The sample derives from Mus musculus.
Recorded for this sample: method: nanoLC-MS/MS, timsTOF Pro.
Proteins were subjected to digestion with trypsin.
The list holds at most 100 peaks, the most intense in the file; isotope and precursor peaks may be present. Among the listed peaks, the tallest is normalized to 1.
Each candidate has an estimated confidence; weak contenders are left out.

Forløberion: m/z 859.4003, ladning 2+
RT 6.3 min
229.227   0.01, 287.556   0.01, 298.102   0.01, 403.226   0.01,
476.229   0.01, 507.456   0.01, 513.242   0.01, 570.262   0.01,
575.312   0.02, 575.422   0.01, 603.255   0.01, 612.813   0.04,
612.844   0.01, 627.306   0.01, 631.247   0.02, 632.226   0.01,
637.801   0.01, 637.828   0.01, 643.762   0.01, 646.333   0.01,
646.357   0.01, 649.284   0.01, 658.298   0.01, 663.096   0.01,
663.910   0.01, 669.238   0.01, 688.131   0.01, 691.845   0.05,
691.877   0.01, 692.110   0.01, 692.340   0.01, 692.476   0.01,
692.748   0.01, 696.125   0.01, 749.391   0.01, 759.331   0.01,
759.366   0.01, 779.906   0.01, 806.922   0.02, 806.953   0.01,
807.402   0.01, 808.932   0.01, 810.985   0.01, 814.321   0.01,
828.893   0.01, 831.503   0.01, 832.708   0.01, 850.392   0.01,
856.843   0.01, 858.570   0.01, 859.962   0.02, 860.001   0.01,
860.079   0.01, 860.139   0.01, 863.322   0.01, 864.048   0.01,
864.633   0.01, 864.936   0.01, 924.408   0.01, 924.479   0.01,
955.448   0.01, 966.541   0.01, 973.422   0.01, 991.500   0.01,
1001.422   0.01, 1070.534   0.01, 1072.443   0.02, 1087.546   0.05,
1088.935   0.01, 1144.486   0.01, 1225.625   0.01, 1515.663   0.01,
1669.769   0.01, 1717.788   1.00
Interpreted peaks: y4 at 403.226 | y6 at 575.312 | y12++ at 612.813 | b5 at 631.247 | y7 at 646.357 | b12-H2O++ at 649.284 | b12++ at 658.298 | y14++ at 691.845 | y14++ M+1 at 692.340 | prec-H2O++ at 850.392 | a8 at 973.422 | b8 at 1001.422 | y11-NH3 at 1070.534 | b9 at 1072.443 | y11 at 1087.546 | prec at 1717.788
Leading candidate: (+57.02)-YDGTHPC(+57.02)LAAATQAGK, unlikely, 35%
Measured neutral mass: 1716.786 Da